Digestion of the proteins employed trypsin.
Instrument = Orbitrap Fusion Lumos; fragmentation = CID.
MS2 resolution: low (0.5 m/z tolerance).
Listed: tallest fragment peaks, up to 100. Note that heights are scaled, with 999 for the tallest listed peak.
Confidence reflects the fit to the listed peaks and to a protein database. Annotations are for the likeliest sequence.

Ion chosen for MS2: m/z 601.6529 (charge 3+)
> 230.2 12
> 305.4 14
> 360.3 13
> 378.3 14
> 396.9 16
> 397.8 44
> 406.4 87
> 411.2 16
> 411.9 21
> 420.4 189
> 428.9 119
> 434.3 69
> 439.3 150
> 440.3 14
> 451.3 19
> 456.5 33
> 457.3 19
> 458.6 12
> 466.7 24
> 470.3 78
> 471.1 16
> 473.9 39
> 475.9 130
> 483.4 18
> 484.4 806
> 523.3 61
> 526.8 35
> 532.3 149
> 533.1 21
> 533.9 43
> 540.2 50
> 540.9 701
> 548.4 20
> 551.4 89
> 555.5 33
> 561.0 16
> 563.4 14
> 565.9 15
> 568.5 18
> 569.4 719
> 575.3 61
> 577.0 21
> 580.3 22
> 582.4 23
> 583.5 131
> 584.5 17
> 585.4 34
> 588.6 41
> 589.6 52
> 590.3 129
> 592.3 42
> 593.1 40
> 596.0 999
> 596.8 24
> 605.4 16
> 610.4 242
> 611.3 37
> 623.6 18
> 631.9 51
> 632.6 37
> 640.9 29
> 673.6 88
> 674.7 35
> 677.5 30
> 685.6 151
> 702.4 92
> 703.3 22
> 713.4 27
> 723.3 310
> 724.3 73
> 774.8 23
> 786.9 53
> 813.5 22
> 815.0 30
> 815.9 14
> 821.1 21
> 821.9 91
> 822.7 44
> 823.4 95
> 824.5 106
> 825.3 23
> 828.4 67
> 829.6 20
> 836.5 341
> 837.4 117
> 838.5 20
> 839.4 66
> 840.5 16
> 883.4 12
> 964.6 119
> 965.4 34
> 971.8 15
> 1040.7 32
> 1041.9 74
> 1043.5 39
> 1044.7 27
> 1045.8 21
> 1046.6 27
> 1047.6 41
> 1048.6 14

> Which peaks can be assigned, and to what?
a1 406.4; b5^2 420.4; b1 434.3; b6^2 484.4; y4 523.3; b7-NH3^2 or b7-H2O^2 532.3; b7^2 540.9; y9^2 551.4; y5-H2O 592.3; p-H2O^3 596.0; y5 610.4; y5 isotope 611.3; b9^2 640.9; y12^2 685.6; b4 702.4; b4 isotope 703.3; y6 723.3; y6 isotope 724.3; b12^2 815.0; y7 836.5; y7 isotope 837.4; b5 839.4; b5 isotope 840.5; y8 964.6; y8 isotope 965.4

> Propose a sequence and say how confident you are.
[+304.2071]-EGPNHQLISYQGR
Estimated probability: 99%

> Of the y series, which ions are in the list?
y4, y5, y6, y7, y8, y9 and y12.

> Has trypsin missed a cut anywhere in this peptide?
Missed sites: 0.